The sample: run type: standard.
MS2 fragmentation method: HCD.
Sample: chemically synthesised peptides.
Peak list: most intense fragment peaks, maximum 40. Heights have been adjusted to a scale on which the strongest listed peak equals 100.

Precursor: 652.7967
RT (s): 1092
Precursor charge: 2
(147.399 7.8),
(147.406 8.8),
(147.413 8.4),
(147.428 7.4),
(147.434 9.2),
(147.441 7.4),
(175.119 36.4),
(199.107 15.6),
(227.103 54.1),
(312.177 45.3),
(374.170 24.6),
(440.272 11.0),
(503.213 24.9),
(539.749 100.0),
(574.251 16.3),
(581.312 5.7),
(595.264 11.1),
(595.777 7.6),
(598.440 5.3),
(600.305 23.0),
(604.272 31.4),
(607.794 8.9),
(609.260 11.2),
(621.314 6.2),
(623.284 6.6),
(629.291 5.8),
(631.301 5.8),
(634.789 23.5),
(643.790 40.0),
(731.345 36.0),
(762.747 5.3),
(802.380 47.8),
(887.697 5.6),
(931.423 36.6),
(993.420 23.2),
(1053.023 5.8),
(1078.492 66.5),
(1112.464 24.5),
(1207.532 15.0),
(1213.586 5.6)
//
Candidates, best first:
#1 PEFEAMC[Carbamidomethyl]KHR: very high
Calculated monoisotopic mass: 1303.5802 Da
Measured neutral mass: 1303.579 Da
Order taken from the database: none
Peak identities: 175.119 = y1; 312.177 = y2; 440.272 = y3; 600.305 = y4; 731.345 = y5; 802.380 = y6; 931.423 = y7; 1078.492 = y8; 539.749 = y8^2; 1207.532 = y9; 604.272 = y9^2; 227.103 = b2; 374.170 = b3; 503.213 = b4; 574.251 = b5; 993.420 = b8; 595.264 = y9-H2O^2; 1112.464 = b9-H2O; 199.107 = a2; 643.790 = precursor-H2O^2